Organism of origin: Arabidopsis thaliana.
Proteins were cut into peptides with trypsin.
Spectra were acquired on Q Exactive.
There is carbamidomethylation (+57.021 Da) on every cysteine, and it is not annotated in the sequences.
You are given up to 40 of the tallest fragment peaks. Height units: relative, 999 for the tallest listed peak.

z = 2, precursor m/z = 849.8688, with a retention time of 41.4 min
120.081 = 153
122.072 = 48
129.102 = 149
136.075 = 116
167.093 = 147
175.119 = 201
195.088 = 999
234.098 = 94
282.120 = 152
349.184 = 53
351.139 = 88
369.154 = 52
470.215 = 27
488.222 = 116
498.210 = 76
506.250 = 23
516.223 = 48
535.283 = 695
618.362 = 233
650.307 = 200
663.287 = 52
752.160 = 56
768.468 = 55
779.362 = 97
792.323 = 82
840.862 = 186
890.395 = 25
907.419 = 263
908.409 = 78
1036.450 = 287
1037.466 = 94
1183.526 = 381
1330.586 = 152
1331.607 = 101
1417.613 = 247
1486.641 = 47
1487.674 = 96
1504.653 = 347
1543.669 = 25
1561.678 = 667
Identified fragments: 120.08 is immonium F | 167.09 is a2 | 175.12 is y1 | 195.09 is b2 | 282.12 is b3 | 349.18 is y3 | 351.14 is b4-H2O | 369.15 is b4 | 488.22 is a5 | 498.21 is b5-H2O | 516.22 is b5 | 535.28 is y5 | 650.31 is y6 | 663.29 is b6 | 779.36 is y7 | 792.32 is b7 | 840.86 is p-H2O++ | 890.40 is y8-NH3 | 907.42 is y8 | 1036.45 is y9 | 1183.53 is y10 | 1330.59 is y11 | 1417.61 is y12 | 1486.64 is y13-H2O | 1504.65 is y13 | 1543.67 is y14-H2O | 1561.68 is y14
Leading candidate: HGSSFFEQEDSVSSR [confident]
Formula: C71H103N21O28
Precursor mass error: -3.0 ppm
Bond coverage: 12 of 14
Organism: Arabidopsis thaliana
Neutral mass: 1697.723 Da
Residues whose order the peaks leave open: S11-V12